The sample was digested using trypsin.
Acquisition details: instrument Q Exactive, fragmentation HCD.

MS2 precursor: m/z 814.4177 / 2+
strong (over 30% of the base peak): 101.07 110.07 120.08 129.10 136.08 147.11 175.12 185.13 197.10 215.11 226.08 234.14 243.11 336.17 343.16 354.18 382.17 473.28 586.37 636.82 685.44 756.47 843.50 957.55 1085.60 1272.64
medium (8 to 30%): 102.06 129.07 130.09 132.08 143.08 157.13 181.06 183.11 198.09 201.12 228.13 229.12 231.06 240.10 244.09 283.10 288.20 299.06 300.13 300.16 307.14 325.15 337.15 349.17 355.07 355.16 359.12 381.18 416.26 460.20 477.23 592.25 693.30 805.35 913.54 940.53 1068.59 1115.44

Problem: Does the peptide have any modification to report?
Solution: No, none.

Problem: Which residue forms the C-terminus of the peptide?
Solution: It is arginine (R).

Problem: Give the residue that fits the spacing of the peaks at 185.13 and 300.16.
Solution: Delta = 115.03; match: aspartate (D) (residue mass 115.03).

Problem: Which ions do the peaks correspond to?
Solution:
175.12: y1 +R
288.20: y2 +L
416.26: y3 +Q
473.28: y4 +G
586.37: y5 +I
685.44: y6 +V
756.47: y7 +A
843.50: y8 +S
957.55: y9 +N
1085.60: y10 +Q
185.13: b2 +LA
300.16: b3 +D
940.53: y9-NH3
157.13: a2
359.12: internal DDQ
101.07: immonium Q

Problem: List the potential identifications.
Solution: LADDQQNSAVIGQLR, 0.90

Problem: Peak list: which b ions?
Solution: b2 and b3.

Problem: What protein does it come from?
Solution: Centrosomin (cnn, P54623), residues 659 to 673.